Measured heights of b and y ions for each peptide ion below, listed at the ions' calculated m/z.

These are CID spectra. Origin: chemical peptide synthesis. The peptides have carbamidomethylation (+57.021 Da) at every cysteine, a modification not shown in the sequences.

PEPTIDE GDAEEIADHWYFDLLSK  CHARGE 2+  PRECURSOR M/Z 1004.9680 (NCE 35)
347.229	90	y(3)
373.135	20	b(4)
460.313	320	y(4)
502.178	80	b(5)
562.736	20	b(10) 2+
575.340	110	y(5)
604.809	30	y(9) 2+
615.262	90	b(6)
644.267	40	b(11) 2+
662.322	20	y(10) 2+
686.299	50	b(7)
697.841	20	y(11) 2+
717.802	40	b(12) 2+
722.408	200	y(6)
754.383	150	y(12) 2+
775.315	80	b(13) 2+
801.326	100	b(8)
818.904	210	y(13) 2+
831.857	50	b(14) 2+
883.425	90	y(14) 2+
885.472	350	y(7)
888.399	10	b(15) 2+
918.944	999	y(15) 2+
931.915	60	b(16) 2+
938.385	260	b(9)
976.457	60	y(16) 2+
1071.551	400	y(8)
1124.464	310	b(10)
1208.610	509	y(9)
1287.528	270	b(11)
1323.637	470	y(10)
1394.674	719	y(11)
1434.596	220	b(12)
1507.758	170	y(12)
1549.623	639	b(13)
1636.801	60	y(13)
1662.707	290	b(14)
1765.843	10	y(14)
1775.791	400	b(15)
1862.823	60	b(16)

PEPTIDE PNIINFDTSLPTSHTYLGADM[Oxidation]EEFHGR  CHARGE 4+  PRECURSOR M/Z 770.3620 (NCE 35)
232.140	10	y(2)
325.187	90	b(3)
369.199	30	y(3)
426.524	10	y(11) 3+
438.271	50	b(4)
461.198	50	y(7) 2+
516.268	50	y(4)
518.711	40	y(8) 2+
552.314	40	b(5)
554.230	20	y(9) 2+
582.741	40	y(10) 2+
589.258	20	y(15) 3+
622.941	20	y(16) 3+
639.283	50	y(11) 2+
645.310	60	y(5)
655.292	270	y(17) 3+
692.986	70	y(18) 3+
699.382	60	b(6)
720.814	70	y(12) 2+
721.997	60	y(19) 3+
755.680	90	y(20) 3+
774.353	10	y(6)
794.022	100	y(21) 3+
814.409	50	b(7)
819.910	20	b(15) 2+
839.868	80	y(14) 2+
843.045	120	y(22) 3+
881.059	100	y(23) 3+
883.384	70	y(15) 2+
901.441	20	b(16) 2+
915.457	30	b(8)
918.754	270	y(24) 3+
921.388	50	y(7)
933.907	100	y(16) 2+
949.769	40	b(25) 3+
956.448	210	y(25) 3+
957.983	50	b(17) 2+
968.776	40	b(26) 3+
982.434	999	y(17) 2+
986.494	30	b(18) 2+
994.463	70	y(26) 3+
1002.489	50	b(9)
1022.013	20	b(19) 2+
1036.415	20	y(8)
1038.976	70	y(18) 2+
1079.526	60	b(20) 2+
1082.492	90	y(19) 2+
1107.452	10	y(9)
1115.573	40	b(10)
1133.016	70	y(20) 2+
1164.474	30	y(10)
1190.529	90	y(21) 2+
1264.063	30	y(22) 2+
1321.085	40	y(23) 2+

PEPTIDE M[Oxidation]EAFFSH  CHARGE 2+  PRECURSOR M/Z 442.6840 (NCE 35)
156.077	140	y(1)
243.109	230	y(2)
277.085	410	b(2)
348.122	380	b(3)
390.177	320	y(3)
495.191	90	b(4)
537.246	649	y(4)
608.283	999	y(5)
642.259	30	b(5)
729.291	40	b(6)
737.325	80	y(6)

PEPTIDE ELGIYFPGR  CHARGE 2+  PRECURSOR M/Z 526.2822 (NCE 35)
175.119	40	y(1)
243.134	50	b(2)
300.155	60	b(3)
329.193	400	y(3)
376.708	20	y(6) 2+
405.219	30	y(7) 2+
413.239	240	b(4)
461.761	20	y(8) 2+
476.262	490	y(4)
576.303	90	b(5)
639.325	999	y(5)
723.371	60	b(6)
752.409	30	y(6)
809.430	200	y(7)

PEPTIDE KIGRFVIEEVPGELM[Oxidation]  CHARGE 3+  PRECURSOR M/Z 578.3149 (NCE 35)
166.053	27	y(1)
279.137	162	y(2)
536.811	27	b(9) 2+
562.254	203	y(5)
586.345	149	b(10) 2+
634.872	27	b(11) 2+
663.382	54	b(12) 2+
727.904	851	b(13) 2+
784.446	999	b(14) 2+
1171.683	13	b(10)

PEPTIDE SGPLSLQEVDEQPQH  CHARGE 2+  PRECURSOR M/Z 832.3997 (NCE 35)
242.114	10	b(3)
284.135	20	y(2)
355.198	50	b(4)
381.188	869	y(3)
442.230	70	b(5)
491.217	160	y(8) 2+
509.247	230	y(4)
555.314	130	b(6)
638.289	340	y(5)
655.305	10	y(11) 2+
683.372	170	b(7)
753.316	999	y(6)
760.373	769	y(13) 2+
788.884	20	y(14) 2+
812.415	190	b(8)
852.385	529	y(7)
911.483	460	b(9)
981.427	649	y(8)
1026.510	390	b(10)
1109.486	509	y(9)
1155.553	460	b(11)
1222.570	440	y(10)
1283.611	989	b(12)
1309.602	450	y(11)
1422.686	20	y(12)
1508.723	80	b(14)

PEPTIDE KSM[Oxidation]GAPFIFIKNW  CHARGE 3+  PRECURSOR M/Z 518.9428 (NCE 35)
205.097	70	y(1)
280.663	30	y(4) 2+
294.644	40	b(6) 2+
319.140	40	y(2)
354.197	929	y(5) 2+
363.170	20	b(3)
368.178	70	b(7) 2+
410.739	470	y(6) 2+
424.720	589	b(8) 2+
447.235	330	y(3)
484.274	80	y(7) 2+
491.228	130	b(5)
498.255	450	b(9) 2+
532.800	50	y(8) 2+
554.797	180	b(10) 2+
560.319	589	y(4)
596.829	10	y(10) 2+
618.844	80	b(11) 2+
670.347	20	y(11) 2+
675.866	170	b(12) 2+
707.388	999	y(5)
713.863	30	y(12) 2+
735.349	639	b(7)
820.472	60	y(6)
848.433	490	b(8)
995.502	50	b(9)
1108.586	20	b(10)

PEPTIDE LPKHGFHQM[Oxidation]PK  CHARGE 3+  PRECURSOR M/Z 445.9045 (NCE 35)
147.113	28	y(1)
211.144	69	b(2)
244.166	97	y(2)
267.163	28	b(5) 2+
328.663	153	y(5) 2+
339.239	97	b(3)
340.698	83	b(6) 2+
391.201	55	y(3)
402.197	222	y(6) 2+
409.227	236	b(7) 2+
430.708	402	y(7) 2+
473.256	69	b(8) 2+
476.298	83	b(4)
499.237	513	y(8) 2+
519.260	69	y(4)
533.319	69	b(5)
546.774	347	b(9) 2+
563.285	541	y(9) 2+
595.300	69	b(10) 2+
611.811	999	y(10) 2+
656.318	69	y(5)
680.388	42	b(6)
997.467	28	y(8)

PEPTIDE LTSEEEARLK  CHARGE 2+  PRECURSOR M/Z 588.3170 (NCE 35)
215.139	90	b(2)
260.197	50	y(2)
373.214	30	y(6) 2+
416.298	100	y(3)
431.214	50	b(4)
437.735	50	y(7) 2+
458.722	80	b(8) 2+
481.251	999	y(8) 2+
487.335	270	y(4)
515.264	70	b(9) 2+
531.775	819	y(9) 2+
560.256	170	b(5)
616.378	260	y(5)
689.299	50	b(6)
745.420	380	y(6)
760.336	30	b(7)
874.463	180	y(7)
916.437	180	b(8)
961.495	599	y(8)
1029.521	250	b(9)
1062.543	60	y(9)